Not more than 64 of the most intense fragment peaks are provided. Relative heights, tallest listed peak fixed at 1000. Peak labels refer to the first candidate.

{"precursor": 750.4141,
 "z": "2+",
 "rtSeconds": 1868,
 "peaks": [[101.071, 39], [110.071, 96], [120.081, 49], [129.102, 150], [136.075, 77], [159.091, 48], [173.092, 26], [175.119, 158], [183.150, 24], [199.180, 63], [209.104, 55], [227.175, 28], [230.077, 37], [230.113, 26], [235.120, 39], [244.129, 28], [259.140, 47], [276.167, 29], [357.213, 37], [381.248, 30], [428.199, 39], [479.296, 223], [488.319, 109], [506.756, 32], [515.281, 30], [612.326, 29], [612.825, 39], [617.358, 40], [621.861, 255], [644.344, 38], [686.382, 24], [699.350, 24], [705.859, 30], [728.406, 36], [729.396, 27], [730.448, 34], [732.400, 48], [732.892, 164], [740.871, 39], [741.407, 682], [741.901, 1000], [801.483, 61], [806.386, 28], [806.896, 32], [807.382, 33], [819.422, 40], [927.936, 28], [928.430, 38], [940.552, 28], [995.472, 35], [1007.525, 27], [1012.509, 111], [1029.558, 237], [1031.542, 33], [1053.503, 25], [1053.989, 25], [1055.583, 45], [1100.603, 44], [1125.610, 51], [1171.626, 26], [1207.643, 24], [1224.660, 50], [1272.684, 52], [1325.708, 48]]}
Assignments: 741.901 precursor-17(2+); 741.407 precursor-18(2+); 621.861 y11(2+); 479.296 y8(2+); 175.119 y1; 1012.509 b9; 488.319 y4; 801.483 y7; 1224.660 b11; 1325.708 b12; 259.140 y2-17; 1055.583 y9-17; 617.358 y5; 101.071 a1; 357.213 y6-17(2+); 995.472 b9-17; 730.448 y6; 506.756 b9(2+); 276.167 y2; 940.552 y8-17; 230.113 a2; 699.350 b6; 1207.643 b11-17; 686.382 y12(2+)
Sequence: QEGLDRALELVTR
Certainty: very high
Other possibilities: n/a
Modified residues: none
Elemental formula: C63H110N20O22
Precursor error: +2.2 ppm
Intensity explained: 61%
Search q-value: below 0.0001
Protein: Polyribonucleotide nucleotidyltransferase (pnp, B2UNA9)
Position in protein: 608-620
Species: Akkermansia muciniphila
Order not fixed by the main ion series: G3-D5, L10-V11
Apparently also in the isolation window: LITAAPITTIEEAR/2 at m/z 749.93, with 227.175 b2; 819.422 y7; 1029.558 y9; 1100.603 y10; 1171.626 y11; 1272.684 y12

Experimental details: The analysed material came from Akkermansia muciniphila ATCC BAA-835. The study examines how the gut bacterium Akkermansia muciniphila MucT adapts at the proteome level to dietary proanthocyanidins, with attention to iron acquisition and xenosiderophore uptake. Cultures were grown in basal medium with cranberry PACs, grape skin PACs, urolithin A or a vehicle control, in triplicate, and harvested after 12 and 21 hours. Recorded for this sample: strain: MucT (ATCC BAA-835); material: cells; medium: basal medium; treatment: vehicle control; time: 12 h. Protease: trypsin. Fragment spectra were generated by HCD and measured on Orbitrap Exploris 480.